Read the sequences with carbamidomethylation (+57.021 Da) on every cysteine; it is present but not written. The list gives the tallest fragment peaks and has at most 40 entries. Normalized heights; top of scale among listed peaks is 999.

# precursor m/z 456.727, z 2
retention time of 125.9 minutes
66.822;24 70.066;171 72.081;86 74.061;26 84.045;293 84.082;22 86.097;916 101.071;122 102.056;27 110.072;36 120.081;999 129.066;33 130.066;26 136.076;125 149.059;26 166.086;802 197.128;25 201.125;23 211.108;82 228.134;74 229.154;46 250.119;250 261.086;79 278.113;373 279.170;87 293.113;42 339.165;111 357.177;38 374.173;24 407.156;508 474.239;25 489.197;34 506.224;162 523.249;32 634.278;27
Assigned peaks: y1 at 166.086; y2 at 279.170; b2 at 278.113; b3 at 407.156; b4 at 506.224; b5 at 634.278; b2-NH3 at 261.086; b4-NH3 at 489.197; a2 at 250.119; internal-VQ at 228.134; internal-YE at 293.113; internal-EVQ-H2O at 339.165; internal-EVQ at 357.177; immonium V at 72.081; immonium E-H2O at 84.045; immonium L/I at 86.097; immonium Q at 101.071; immonium E at 102.056; immonium F at 120.081; immonium Y at 136.076
Call: NYEVQLF
ID confidence: 95%
Competing matches: none close
PTMs: none | Molecular formula: C43H61N9O13 | Calculated mass: 911.4389 Da | Matched intensity: 89% | Backbone bonds with an ion: 5 of 6 | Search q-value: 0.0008 | Precursor neutral mass: 911.439 Da | Specificity: one end was not made by the enzyme | Residues whose order the peaks leave open: N1-Y2

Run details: The digesting enzyme was trypsin. Acquisition was done on Q Exactive Plus.